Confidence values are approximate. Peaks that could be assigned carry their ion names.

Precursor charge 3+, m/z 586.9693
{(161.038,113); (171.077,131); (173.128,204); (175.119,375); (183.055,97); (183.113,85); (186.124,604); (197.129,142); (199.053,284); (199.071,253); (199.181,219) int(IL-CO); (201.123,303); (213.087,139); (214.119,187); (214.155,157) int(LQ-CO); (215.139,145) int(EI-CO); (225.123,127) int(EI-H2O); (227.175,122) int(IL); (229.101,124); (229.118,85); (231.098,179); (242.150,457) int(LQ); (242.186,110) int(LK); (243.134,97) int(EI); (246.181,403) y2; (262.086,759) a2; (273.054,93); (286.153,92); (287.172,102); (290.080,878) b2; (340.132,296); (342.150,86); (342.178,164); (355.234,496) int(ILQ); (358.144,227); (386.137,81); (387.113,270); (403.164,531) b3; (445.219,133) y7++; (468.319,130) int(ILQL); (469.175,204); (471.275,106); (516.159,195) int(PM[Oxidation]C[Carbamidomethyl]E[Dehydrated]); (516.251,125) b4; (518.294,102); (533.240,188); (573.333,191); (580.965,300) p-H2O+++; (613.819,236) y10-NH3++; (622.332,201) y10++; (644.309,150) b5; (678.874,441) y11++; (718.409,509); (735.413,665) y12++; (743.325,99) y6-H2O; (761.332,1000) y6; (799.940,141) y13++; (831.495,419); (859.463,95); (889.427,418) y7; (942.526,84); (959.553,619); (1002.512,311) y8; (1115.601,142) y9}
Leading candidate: C[Carbamidomethyl]EILQLLKPM[Oxidation]C[Carbamidomethyl]E[Dehydrated]VK
Posterior probability: 80%
Alternative assignments: C[Carbamidomethyl]EILQLLKP[Oxidation]MC[Carbamidomethyl]E[Dehydrated]VK 5%
The fragments leave the site open.
Protein match: Serine-protein kinase ATM (ATM, Q13315)
Location: 1821-1834
Taxon: Homo sapiens

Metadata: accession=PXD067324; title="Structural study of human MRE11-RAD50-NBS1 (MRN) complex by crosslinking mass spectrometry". Taxonomy: Homo sapiens. Sample conditions: material: purified recombinant MRN complex with ATM and DNA; strain: Expi293F (expression host); treatment: BS3 crosslinking with 80 bp dsDNA, ATP and ATM; extract: in-gel trypsin digest. The protease used was trypsin. Run on Orbitrap Exploris 480. Multiply charged fragments may be listed at their singly charged m/z, since the data were charge-deconvoluted.